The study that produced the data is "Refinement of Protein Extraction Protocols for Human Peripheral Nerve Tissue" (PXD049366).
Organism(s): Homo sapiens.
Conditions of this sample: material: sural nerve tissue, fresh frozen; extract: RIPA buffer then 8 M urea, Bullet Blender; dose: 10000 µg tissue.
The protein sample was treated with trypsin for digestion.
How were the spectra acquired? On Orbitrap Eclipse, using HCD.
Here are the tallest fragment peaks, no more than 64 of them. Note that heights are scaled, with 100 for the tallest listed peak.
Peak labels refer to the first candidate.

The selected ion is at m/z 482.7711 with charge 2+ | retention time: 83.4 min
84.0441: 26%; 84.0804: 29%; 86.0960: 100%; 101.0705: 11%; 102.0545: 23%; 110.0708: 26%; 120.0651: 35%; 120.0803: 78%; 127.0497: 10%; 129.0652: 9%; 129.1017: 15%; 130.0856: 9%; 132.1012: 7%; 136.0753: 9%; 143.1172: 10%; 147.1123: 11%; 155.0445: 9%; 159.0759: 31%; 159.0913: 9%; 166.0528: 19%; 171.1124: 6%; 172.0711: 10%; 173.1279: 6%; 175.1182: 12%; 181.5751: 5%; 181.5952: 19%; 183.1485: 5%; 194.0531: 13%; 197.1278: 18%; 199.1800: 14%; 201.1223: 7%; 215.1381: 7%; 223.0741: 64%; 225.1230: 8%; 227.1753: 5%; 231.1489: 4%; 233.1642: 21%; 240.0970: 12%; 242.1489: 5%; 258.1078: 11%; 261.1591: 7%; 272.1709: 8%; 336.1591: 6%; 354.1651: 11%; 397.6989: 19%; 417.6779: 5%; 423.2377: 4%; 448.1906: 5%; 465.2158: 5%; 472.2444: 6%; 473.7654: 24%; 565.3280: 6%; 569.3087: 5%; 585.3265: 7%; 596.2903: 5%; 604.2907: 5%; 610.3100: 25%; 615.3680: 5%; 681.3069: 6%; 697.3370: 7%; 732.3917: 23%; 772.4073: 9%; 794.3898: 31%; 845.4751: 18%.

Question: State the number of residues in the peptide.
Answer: A total of 8 residues.

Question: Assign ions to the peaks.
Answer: 120.0651 = y1 +T, 472.2444 = b4, 585.3265 = b5 +L, 732.3917 = b6 +F, 845.4751 = b7 +L, 423.2377 = b7^2, 102.0545 = y1-H2O, 215.1381 = y2-H2O, 473.7654 = parent-H2O^2, 84.0441 = immonium E-H2O, 84.0804 = immonium K-NH3, 86.0960 = immonium L/I, 120.0803 = immonium F

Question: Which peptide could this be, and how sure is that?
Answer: KVEDLFLT
Assignment confidence: 90%

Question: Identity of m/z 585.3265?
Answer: The ion b5 gives the peak at m/z 585.3265; it corresponds to the first 5 residues (KVEDL), charge 1+.

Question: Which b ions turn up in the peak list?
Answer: b4, b5, b6 and b7.

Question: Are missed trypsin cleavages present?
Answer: It contains 1, located after K1.

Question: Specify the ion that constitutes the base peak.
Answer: m/z 86.0960 is assigned as immonium L/I, that is, the immonium ion of leucine or isoleucine.